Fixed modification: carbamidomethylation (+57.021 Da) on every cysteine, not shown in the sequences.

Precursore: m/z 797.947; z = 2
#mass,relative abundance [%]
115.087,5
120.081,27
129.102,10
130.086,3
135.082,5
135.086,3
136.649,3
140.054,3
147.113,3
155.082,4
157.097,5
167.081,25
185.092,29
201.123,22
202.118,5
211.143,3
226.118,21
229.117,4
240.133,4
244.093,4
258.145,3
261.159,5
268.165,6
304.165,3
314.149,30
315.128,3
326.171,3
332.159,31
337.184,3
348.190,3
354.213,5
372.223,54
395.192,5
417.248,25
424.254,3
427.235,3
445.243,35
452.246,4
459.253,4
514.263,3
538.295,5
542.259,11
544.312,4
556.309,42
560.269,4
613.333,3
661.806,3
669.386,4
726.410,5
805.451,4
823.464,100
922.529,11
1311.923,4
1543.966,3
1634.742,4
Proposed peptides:
#1 DLPSFLVPGLPSPQK, 0.99
Modifications: none
Formula: C75H119N17O21
Monoisotopic mass: 1593.8766 Da
Backbone bonds with an ion: 11 of 14
Protein: Capping protein-inhibiting regulator of actin dynamics (Cracd, Q5PR69)
Position in protein: 856-870
Taxon: Mus musculus
Order not fixed by the main ion series: D1-L2, S4-F5, P13-Q14
Fragment matches: y8 = 823.464 | y3 = 372.223 | y5 = 556.309 | int(LPSF) = 445.243 | int(PSF) = 332.159 | int(PSF-18) = 314.149 | int(PS) = 185.092 | immonium F = 120.081 | int(PS-18) = 167.081 | a2 = 201.123 | int(PQ) = 226.118 | y9 = 922.529 | b5-18 = 542.259 | y1-18 = 129.102 | int(PGL) = 268.165 | int(PS-28) = 157.097 | int(FL) = 261.159 | y7 = 726.410 | b4-18 = 395.192 | y5-18 = 538.295 | y3-18 = 354.213 | int(PGLPS) = 452.246 | int(PG) = 155.082 | y6 = 669.386 | y4 = 459.253 | int(PSFLV) = 544.312 | b2 = 229.117 | y8-18 = 805.451 | b5 = 560.269 | y1-17 = 130.086 | int(LP) = 211.143 | int(SFL) = 348.190 | b3 = 326.171 | y1 = 147.113 | y2-17 = 258.145

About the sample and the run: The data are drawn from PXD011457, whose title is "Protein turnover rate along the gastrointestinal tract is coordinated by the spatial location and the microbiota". The analysed material came from Mus musculus. Recorded for this sample: fraction: SAX fraction pH 11. Proteins were proteolysed with trypsin. Peptides were fragmented with HCD.